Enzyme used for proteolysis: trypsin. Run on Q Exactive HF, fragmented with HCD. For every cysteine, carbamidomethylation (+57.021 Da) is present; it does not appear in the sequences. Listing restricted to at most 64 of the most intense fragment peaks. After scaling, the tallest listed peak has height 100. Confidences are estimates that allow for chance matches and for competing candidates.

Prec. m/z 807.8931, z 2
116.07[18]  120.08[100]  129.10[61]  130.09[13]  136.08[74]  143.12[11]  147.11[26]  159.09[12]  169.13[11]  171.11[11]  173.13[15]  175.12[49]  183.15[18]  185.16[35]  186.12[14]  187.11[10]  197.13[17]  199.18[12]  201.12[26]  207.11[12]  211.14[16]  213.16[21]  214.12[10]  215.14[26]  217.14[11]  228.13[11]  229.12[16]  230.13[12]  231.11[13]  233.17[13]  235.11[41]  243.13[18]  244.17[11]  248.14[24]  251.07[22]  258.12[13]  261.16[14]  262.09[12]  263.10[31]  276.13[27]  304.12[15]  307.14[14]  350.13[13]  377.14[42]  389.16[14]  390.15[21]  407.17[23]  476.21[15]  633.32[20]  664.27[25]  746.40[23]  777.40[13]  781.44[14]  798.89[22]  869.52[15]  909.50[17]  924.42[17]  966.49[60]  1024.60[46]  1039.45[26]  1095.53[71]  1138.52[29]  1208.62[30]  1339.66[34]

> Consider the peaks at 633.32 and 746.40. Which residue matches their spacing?
The step is 113.08; leucine or isoleucine (L/I) has residue mass 113.08 and matches it.

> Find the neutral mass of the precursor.
Take the m/z, subtract 1.00728, multiply what remains by 2, and you get 1613.772 Da.

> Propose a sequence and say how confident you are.
QFMIEGYLTEIDR
P(correct): 99%

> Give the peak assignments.
175.12 y1 +R, 633.32 y5, 746.40 y6 +L, 966.49 y8 +GY, 1095.53 y9 +E, 1208.62 y10 +I, 1339.66 y11 +M, 276.13 b2 +QF, 407.17 b3 +M, 258.12 b2-H2O, 389.16 b3-H2O, 390.15 b3-NH3, 248.14 a2, 798.89 parent-H2O 2+, 350.13 internal EGY, 120.08 immonium F, 136.08 immonium Y

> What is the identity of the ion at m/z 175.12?
m/z 175.12 is y1: the last residue (R), charge 1+.

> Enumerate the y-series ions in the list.
y1, y5, y6, y8, y9, y10 and y11.

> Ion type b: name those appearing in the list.
b2 and b3.

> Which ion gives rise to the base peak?
The peak at m/z 120.08 is assigned to immonium F, which represents the immonium ion of phenylalanine.